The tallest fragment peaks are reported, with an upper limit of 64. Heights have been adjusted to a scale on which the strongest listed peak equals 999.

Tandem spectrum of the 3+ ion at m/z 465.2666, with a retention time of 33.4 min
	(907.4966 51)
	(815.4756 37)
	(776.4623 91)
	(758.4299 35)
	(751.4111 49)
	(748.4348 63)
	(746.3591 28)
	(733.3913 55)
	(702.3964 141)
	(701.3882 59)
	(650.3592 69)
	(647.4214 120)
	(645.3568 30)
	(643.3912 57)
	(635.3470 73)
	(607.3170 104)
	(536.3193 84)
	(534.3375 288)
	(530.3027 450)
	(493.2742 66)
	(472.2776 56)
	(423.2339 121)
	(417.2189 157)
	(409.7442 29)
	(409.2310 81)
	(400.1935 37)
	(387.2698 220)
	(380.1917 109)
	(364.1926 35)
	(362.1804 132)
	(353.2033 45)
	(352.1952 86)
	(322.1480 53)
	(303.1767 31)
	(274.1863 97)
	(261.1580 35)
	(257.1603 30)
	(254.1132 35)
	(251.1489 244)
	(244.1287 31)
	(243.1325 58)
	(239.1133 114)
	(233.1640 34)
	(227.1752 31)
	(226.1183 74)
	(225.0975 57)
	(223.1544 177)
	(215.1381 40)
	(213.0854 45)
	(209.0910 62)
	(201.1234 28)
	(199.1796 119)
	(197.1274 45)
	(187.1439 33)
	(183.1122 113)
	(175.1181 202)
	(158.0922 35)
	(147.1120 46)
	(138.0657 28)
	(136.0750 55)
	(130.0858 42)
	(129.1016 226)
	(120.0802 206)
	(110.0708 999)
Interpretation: THIALNTIINQR (prob. 99%)
Mods: none | Theoretical neutral mass: 1392.7837 Da | Bond coverage: 10 of 11 | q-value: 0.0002 | Observed mass: 1392.778 Da | Order not shown by the fragments: T1-H2
Identified fragments:
	(907.4966 51) = ?
	(815.4756 37) = ?
	(776.4623 91) = ?
	(758.4299 35) = ?
	(751.4111 49) = b7
	(748.4348 63) = ?
	(746.3591 28) = ?
	(733.3913 55) = b7-18
	(702.3964 141) = ?
	(701.3882 59) = ?
	(650.3592 69) = b6
	(647.4214 120) = ?
	(645.3568 30) = ?
	(643.3912 57) = y5
	(635.3470 73) = ?
	(607.3170 104) = ?
	(536.3193 84) = b5
	(534.3375 288) = ?
	(530.3027 450) = y4
	(493.2742 66) = ?
	(472.2776 56) = ?
	(423.2339 121) = b4
	(417.2189 157) = y3
	(409.7442 29) = ?
	(409.2310 81) = ?
	(400.1935 37) = y3-17
	(387.2698 220) = ?
	(380.1917 109) = ?
	(364.1926 35) = ?
	(362.1804 132) = ?
	(353.2033 45) = ?
	(352.1952 86) = b3
	(322.1480 53) = ?
	(303.1767 31) = y2
	(274.1863 97) = ?
	(261.1580 35) = ?
	(257.1603 30) = ?
	(254.1132 35) = ?
	(251.1489 244) = ?
	(244.1287 31) = ?
	(243.1325 58) = ?
	(239.1133 114) = b2
	(233.1640 34) = ?
	(227.1752 31) = ?
	(226.1183 74) = ?
	(225.0975 57) = ?
	(223.1544 177) = ?
	(215.1381 40) = ?
	(213.0854 45) = ?
	(209.0910 62) = ?
	(201.1234 28) = ?
	(199.1796 119) = ?
	(197.1274 45) = ?
	(187.1439 33) = ?
	(183.1122 113) = ?
	(175.1181 202) = y1
	(158.0922 35) = y1-17
	(147.1120 46) = ?
	(138.0657 28) = ?
	(136.0750 55) = ?
	(130.0858 42) = ?
	(129.1016 226) = ?
	(120.0802 206) = ?
	(110.0708 999) = immonium H

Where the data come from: The protease here was trypsin. Acquisition details: instrument Orbitrap Exploris 480, fragmentation HCD.